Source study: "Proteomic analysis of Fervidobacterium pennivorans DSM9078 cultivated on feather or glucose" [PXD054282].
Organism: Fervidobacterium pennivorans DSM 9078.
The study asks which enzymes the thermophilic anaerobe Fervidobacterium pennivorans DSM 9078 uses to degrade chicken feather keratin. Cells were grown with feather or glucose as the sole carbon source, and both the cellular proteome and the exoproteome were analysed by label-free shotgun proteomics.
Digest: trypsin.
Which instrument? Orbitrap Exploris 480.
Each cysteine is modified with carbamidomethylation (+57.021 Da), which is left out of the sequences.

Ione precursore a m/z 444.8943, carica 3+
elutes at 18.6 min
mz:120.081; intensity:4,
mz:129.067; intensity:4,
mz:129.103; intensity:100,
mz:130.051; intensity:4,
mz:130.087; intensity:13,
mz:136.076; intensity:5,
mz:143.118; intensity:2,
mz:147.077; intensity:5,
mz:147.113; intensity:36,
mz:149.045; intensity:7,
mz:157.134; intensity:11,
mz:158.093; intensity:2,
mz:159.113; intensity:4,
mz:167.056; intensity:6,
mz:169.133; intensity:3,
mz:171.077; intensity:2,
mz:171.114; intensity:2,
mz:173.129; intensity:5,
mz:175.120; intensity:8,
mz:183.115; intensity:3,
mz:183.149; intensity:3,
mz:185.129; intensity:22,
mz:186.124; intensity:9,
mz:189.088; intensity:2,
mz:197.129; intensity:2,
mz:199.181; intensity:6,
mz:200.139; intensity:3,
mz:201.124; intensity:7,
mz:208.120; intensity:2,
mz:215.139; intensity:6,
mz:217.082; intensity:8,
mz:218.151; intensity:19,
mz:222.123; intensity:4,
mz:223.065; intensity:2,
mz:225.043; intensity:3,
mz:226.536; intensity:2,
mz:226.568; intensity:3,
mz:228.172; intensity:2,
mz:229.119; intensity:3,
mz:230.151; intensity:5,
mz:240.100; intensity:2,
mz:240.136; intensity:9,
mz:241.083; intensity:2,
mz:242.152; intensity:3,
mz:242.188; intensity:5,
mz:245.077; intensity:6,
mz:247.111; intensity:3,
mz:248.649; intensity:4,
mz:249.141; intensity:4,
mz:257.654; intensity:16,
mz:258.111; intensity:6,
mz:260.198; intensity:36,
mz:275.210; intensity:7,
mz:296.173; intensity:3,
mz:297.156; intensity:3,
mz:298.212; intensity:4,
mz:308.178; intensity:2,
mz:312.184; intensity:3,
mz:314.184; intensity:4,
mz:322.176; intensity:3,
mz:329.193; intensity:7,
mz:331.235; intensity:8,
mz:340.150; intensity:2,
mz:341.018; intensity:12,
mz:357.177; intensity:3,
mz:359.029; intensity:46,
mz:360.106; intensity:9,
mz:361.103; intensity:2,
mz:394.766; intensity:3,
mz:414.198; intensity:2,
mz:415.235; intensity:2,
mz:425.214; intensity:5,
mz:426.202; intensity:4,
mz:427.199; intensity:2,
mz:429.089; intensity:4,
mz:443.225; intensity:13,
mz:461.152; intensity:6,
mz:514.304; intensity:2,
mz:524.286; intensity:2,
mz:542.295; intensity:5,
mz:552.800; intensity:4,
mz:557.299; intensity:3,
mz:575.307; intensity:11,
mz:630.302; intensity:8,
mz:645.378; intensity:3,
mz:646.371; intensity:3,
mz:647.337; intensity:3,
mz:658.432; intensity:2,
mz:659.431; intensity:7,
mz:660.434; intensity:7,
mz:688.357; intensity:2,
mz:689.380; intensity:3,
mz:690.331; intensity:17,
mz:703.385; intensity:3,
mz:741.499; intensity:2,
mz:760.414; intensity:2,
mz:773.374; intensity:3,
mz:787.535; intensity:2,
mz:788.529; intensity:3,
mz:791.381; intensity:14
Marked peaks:
147.113,y1
218.151,y2
331.235,y3
575.307,y5
690.331,y6
791.381,y7
186.124,b2
314.184,b3
443.225,b4
542.295,b5
322.176,b6^2+
129.103,y1-H2O
130.087,y1-NH3
200.139,y2-H2O
201.124,y2-NH3
557.299,y5-H2O
773.374,y7-H2O
296.173,b3-H2O
297.156,b3-NH3
425.214,b4-H2O
426.202,b4-NH3
524.286,b5-H2O
357.177,int QEV
360.106,int DED
461.152,int TDED
Sequences that fit:
* GKQEVTDEDIAK 0.99
PTMs: none
Elemental formula: C55H93N15O23
Backbone bonds with an ion: 9 of 11
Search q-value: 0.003
Source protein: ATPase with chaperone activity, ATP-binding subunit (Ferpe_0227, H9UA35)
Protein positions: 407-418
Taxon: Fervidobacterium pennivorans
Neutral mass: 1331.661 Da
Cleavage: one end was not made by the enzyme
Residues whose order the peaks leave open: G1-K2, E8-D9